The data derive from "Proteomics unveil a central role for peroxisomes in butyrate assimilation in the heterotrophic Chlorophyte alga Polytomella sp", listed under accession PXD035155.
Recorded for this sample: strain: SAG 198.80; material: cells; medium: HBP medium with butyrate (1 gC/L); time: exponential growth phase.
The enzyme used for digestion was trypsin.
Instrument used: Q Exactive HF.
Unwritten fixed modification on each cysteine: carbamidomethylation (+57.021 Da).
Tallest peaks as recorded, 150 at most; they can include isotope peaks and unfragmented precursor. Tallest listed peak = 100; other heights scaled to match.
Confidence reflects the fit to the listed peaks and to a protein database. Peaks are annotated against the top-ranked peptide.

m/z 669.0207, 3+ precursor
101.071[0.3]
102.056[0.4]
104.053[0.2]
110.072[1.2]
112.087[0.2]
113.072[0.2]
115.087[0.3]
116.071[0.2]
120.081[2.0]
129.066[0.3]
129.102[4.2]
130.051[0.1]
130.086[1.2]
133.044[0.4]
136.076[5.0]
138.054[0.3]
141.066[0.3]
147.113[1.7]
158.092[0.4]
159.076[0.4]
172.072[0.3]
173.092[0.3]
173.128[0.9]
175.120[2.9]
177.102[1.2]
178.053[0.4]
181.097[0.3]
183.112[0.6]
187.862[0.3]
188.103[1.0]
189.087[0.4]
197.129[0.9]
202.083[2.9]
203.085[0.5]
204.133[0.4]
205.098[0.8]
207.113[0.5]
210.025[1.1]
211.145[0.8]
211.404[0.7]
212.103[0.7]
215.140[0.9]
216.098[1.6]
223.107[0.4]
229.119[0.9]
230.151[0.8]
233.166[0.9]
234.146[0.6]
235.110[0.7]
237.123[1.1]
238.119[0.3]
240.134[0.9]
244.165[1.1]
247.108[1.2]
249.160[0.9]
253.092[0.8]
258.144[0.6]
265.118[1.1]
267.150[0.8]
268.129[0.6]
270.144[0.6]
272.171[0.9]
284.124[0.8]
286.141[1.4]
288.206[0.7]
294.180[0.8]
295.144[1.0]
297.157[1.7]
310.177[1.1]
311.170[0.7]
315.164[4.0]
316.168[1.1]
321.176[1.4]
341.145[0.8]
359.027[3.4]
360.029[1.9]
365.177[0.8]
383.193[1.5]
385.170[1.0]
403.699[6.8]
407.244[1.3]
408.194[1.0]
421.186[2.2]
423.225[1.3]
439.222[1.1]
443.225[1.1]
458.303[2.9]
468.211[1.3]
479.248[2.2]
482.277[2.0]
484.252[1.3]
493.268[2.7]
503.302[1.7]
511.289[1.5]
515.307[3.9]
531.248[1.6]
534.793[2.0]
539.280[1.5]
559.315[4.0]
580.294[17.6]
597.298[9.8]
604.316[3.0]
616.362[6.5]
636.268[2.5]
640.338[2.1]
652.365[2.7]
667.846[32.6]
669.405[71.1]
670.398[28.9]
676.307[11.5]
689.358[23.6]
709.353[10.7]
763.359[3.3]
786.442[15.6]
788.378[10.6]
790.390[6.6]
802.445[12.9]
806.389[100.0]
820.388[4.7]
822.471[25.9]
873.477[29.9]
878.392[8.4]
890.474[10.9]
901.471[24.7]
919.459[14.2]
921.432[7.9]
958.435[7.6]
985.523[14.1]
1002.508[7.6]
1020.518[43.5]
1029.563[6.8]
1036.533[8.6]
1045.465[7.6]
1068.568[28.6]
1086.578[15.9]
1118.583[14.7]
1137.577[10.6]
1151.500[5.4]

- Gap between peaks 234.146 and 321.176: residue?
  Delta = 87.030; match: serine (S) (residue mass 87.032).

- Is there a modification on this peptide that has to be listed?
  None to report.

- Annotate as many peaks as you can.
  {"102.056": "E immonium", "129.102": "y1-H2O", "130.086": "y1-NH3", "136.076": "Y immonium", "141.066": "int(TG-H2O)", "147.113": "y1", "159.076": "int(TG)", "189.087": "int(TS)", "197.129": "int(TL-H2O)", "211.145": "int(LP)", "215.140": "int(TL)", "234.146": "y2", "237.123": "int(YT-CO)", "247.108": "int(YT-H2O)", "265.118": "int(YT)", "268.129": "int(SPT-H2O)", "286.141": "int(SPT)", "321.176": "y3", "383.193": "int(PSPT)", "385.170": "int(PETG)", "403.699": "y8++", "479.248": "y5", "493.268": "b9++", "511.289": "b5", "534.793": "b10-H2O++", "580.294": "y6", "640.338": "b12-NH3++", "788.378": "y8-H2O", "806.389": "y8", "822.471": "b8", "901.471": "y9-H2O", "919.459": "y9", "985.523": "b9", "1002.508": "y10-H2O", "1020.518": "y10", "1068.568": "b10-H2O", "1086.578": "b10"}

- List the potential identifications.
  KPSPTPTLYTLPETGTSSK
Certainty: confident
Next best: none in contention